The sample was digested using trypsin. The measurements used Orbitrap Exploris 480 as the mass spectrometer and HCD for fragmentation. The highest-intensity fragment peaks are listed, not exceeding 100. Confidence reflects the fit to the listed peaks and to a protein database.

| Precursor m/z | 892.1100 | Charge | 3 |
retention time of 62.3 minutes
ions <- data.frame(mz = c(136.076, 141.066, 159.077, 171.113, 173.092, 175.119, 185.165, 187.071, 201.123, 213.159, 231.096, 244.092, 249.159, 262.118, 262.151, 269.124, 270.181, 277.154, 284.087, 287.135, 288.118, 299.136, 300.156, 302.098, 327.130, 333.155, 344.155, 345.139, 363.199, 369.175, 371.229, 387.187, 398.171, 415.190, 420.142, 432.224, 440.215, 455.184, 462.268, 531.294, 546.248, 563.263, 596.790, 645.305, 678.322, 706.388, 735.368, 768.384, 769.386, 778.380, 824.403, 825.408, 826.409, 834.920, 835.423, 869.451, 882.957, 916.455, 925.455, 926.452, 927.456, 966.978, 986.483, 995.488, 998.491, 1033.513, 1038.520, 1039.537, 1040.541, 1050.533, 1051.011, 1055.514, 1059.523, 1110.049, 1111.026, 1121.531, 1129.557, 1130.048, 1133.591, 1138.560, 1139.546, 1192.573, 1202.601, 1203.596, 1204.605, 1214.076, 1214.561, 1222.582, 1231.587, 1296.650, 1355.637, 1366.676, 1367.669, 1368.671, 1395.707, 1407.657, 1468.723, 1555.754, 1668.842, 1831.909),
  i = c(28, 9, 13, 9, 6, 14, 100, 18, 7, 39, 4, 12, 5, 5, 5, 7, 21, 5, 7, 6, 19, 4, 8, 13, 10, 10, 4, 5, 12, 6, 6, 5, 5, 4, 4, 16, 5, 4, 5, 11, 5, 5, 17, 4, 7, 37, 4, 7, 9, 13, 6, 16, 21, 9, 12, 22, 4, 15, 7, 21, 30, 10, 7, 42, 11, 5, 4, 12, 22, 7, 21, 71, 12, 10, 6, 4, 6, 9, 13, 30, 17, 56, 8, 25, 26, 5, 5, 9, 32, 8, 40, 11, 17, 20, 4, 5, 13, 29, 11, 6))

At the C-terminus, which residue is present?
R (arginine).

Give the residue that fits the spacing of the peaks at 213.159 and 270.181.
That is a gap of 57.022, so it matches glycine (G) (residue mass 57.021).

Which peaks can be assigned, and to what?
y(1) +R 175.119, y(2) +S 262.151, y(3) +T 363.199, y(4) +V 462.268, y(6) +PF 706.388, y(7) +Y 869.451, y(8) +E 998.491, y(9) +G 1055.514, y(10) +H 1192.573, y(10)²⁺ 596.790, y(11) +Y 1355.637, y(11)²⁺ 678.322, y(12) +L 1468.723, y(13) +S 1555.754, y(13)²⁺ 778.380, y(14) +L 1668.842, y(14)²⁺ 834.920, y(15) +Y 1831.909, y(15)²⁺ 916.455, y(16)²⁺ +T 966.978, y(17)²⁺ +G 995.488, y(18)²⁺ +Q 1059.523, y(19)²⁺ +T 1110.049, y(20)²⁺ +G 1138.560, y(22)²⁺ +GE 1231.587, b(2) +VL 213.159, b(3) +G 270.181, y(17)-H2O²⁺ 986.483, y(18)-NH3²⁺ 1051.011, y(20)-H2O²⁺ 1129.557, y(20)-NH3²⁺ 1130.048, y(22)-H2O²⁺ 1222.582, b(9)-H2O 825.408, a(2) 185.165, int GT-H2O 141.066, int GT 159.077, int LG 171.113, int GE 187.071, int LS 201.123, int GEG 244.092, int YL-CO 249.159, int GTQ-H2O 269.124, int YL 277.154, int GTQ 287.135, int EGT 288.118, int LGE 300.156, int GTQG 344.155, int GEGT 345.139, Imm-Y 136.076, y(14)²⁺ M+1 835.423

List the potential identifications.
1) VLGEGTQGTYLSLYHGEYPFVTSR 99%

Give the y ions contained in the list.
y1, y2, y3, y4, y6, y7, y8, y9, y10, y11, y12, y13, y14, y15, y16, y17, y18, y19, y20 and y22.

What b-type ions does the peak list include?
b2 and b3.